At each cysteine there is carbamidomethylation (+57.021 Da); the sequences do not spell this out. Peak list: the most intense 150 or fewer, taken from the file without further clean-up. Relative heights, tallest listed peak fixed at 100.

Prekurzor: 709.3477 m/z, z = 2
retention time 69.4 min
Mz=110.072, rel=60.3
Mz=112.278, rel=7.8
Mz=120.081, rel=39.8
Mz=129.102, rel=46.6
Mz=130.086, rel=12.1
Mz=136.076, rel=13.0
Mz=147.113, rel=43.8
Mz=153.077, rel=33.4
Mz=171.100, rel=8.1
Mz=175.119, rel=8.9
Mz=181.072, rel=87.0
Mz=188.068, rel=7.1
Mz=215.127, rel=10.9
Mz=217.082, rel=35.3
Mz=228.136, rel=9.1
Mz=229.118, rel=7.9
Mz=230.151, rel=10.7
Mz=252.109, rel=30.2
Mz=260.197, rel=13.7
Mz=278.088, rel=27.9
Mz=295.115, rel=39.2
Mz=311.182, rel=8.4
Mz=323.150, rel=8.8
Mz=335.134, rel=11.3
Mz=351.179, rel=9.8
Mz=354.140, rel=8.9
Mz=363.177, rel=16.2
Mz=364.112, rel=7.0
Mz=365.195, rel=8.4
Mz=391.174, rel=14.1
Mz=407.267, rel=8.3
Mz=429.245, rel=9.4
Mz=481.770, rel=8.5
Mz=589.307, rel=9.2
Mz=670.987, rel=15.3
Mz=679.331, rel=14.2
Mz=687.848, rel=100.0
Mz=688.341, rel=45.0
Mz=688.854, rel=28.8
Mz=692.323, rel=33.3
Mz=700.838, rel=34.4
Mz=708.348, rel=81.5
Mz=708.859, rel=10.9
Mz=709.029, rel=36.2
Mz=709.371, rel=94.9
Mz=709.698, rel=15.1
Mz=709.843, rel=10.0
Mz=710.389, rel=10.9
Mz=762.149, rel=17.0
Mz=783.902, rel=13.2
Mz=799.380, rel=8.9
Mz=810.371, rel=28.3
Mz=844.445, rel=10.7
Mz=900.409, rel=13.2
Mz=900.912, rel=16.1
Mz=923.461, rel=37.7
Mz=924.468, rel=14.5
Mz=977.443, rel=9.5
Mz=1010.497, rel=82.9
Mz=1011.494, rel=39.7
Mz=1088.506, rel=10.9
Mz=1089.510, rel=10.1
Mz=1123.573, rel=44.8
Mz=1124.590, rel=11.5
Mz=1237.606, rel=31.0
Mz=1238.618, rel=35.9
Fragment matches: 147.113 y1 +K | 260.197 y2 +I | 407.267 y3 +F | 810.371 y6 +NEC | 923.461 y7 +L | 1010.497 y8 +S | 1123.573 y9 +L | 1237.606 y10 +N | 181.072 b1 +(carb)-H | 295.115 b2 +N | 129.102 y1-18 | 130.086 y1-17 | 278.088 b2-17 | 391.174 b3-17 | 153.077 a1 | 700.838 precursor-17^2+ | 228.136 int. NL | 110.072 immonium H | 120.081 immonium F | 924.468 y7 isotope | 1011.494 y8 isotope | 1238.618 y10 isotope
Putative peptide: (carb)-HNLSLNECFIK
Confidence: almost certain
Mods: carbamylation on the N-terminus; Matched intensity: 48%; Bonds covered: 8 of 10; Stretches of unproven order: N6-C8

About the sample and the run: Sample species: Homo sapiens. Conditions of this sample: strain: U2OS; extract: His10-SUMO-2 conjugate purification (denaturing). Protease: trypsin. Fragmentation: HCD.